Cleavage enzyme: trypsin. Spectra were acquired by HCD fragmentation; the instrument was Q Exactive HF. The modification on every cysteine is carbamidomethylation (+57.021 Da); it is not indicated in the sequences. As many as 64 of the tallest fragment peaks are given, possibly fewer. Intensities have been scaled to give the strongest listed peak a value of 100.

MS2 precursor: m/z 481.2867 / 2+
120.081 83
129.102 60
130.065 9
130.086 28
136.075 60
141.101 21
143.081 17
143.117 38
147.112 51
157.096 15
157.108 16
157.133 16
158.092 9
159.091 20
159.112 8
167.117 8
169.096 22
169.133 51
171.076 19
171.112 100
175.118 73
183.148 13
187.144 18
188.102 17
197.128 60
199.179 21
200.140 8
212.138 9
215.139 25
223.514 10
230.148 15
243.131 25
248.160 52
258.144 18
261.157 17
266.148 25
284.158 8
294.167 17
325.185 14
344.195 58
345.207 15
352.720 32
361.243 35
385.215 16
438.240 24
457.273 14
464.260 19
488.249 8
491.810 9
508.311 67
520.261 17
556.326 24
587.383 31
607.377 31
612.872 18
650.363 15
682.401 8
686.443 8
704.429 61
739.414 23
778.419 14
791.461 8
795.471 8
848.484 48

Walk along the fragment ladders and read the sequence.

Precursor neutral mass is 960.559 Da (m/z 481.2867, charge state 2+).

Reading from the C-terminal end, the y series starts at water plus a proton (19.018):
y1 147.112: +128.094 = K
y2 248.160: +101.048 = T
y3 361.243: +113.083 = L/I
y4 508.311: +147.068 = F
y5 607.377: +99.066 = V
y6 704.429: +97.052 = P
y7 791.461: +87.032 = S
y8 848.484: +57.023 = G
What is left from the last y ion to MH+: 113.08 = L/I

Reading the b ions from the N-terminus, with a proton (1.007) as the start:
b2 171.112: +170.105 = perhaps A + V, or G + L/I (order unknown)
b3 258.144: +87.032 = S

Match = LGSPVFLTK, mass (calc.) = 960.564 Da. The ladders do not distinguish L from I.

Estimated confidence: firm, 99%
Fragment ions:
| m/z | ion |
|---|---|
| 120.081 | Imm-F |
| 129.102 | y1-H2O |
| 130.086 | y1-NH3 |
| 143.117 | a2 |
| 147.112 | y1 |
| 171.112 | b2 |
| 230.148 | a3 |
| 248.160 | y2 |
| 258.144 | b3 |
| 266.148 | int SPV-H2O |
| 284.158 | int SPV |
| 344.195 | int PVF |
| 352.720 | y6²⁺ |
| 361.243 | y3 |
| 508.311 | y4 |
| 607.377 | y5 |
| 704.429 | y6 |
| 791.461 | y7 |
| 848.484 | y8 |